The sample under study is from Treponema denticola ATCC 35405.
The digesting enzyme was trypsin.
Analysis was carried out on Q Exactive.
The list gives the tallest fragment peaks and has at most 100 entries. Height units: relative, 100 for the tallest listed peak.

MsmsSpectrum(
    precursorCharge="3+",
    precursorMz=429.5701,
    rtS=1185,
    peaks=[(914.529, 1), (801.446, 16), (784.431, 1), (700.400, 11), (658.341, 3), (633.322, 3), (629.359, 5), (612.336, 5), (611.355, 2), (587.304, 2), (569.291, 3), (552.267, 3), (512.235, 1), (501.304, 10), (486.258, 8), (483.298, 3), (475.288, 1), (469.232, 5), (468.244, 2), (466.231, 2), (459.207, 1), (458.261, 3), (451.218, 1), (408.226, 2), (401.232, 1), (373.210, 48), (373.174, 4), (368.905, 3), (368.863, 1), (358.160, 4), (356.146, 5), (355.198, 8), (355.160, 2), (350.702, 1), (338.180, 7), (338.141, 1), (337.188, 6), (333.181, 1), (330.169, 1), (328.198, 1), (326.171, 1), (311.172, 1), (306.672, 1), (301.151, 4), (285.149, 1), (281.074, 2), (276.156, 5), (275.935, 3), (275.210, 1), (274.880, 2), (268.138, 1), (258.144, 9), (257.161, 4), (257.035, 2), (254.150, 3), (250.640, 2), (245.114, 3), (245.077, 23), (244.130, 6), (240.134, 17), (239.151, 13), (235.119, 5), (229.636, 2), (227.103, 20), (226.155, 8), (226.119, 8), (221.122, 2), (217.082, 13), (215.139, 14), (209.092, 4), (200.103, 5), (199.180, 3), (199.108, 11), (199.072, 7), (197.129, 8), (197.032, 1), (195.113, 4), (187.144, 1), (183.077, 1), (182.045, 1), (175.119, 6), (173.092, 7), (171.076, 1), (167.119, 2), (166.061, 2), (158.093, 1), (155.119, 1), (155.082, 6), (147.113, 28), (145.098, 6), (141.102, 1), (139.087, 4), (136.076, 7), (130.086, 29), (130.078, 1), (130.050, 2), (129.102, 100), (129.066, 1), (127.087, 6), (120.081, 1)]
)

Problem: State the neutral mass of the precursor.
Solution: By the relation M = (m/z − 1.00728) × 3, M is 1285.688 Da.

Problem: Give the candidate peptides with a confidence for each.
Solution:
* KDEITAQKPEK | 0.99

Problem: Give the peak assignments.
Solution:
- y(1)+, 147.113
- y(2)+, 276.156
- y(3)+, 373.210
- y(4)+, 501.304
- y(5)+, 629.359
- y(6)+, 700.400
- y(6)++, 350.702
- y(7)+, 801.446
- y(7)++, 401.232
- y(8)+, 914.529
- b(2)+, 244.130
- b(3)+, 373.174
- b(4)+, 486.258
- b(5)+, 587.304
- b(6)+, 658.341
- y(1)-H2O+, 129.102
- y(1)-NH3+, 130.086
- y(2)-H2O+, 258.144
- y(3)-H2O+, 355.198
- y(4)-H2O+, 483.298
- y(5)-H2O+, 611.355
- y(5)-NH3+, 612.336
- y(5)-NH3++, 306.672
- y(7)-NH3+, 784.431
- b(2)-H2O+, 226.119
- b(2)-NH3+, 227.103
- b(3)-H2O+, 355.160
- b(3)-NH3+, 356.146
- b(4)-H2O+, 468.244
- b(4)-NH3+, 469.232
- b(4)-NH3++, 235.119
- b(5)-H2O+, 569.291
- b(5)-H2O++, 285.149
- a(4)+, 458.261
- internal-TA-CO, 145.098
- internal-TA-H2O, 155.082
- internal-TA, 173.092
- internal-IT-CO, 187.144
- internal-IT-H2O, 197.129
- internal-AQ, 200.103
- internal-IT, 215.139
- internal-DE-CO, 217.082
- internal-KP, 226.155
- internal-DE, 245.077
- internal-QK, 257.161
- internal-TAQ, 301.151
- internal-AQK, 328.198
- internal-DEI, 358.160
- internal-DEIT, 459.207

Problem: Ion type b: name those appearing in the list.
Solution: b2, b3, b4, b5 and b6.

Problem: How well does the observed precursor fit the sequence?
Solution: The theoretical m/z is 429.5699, which gives an error of +0.5 ppm.

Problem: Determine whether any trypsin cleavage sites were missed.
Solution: 1 found, after K1.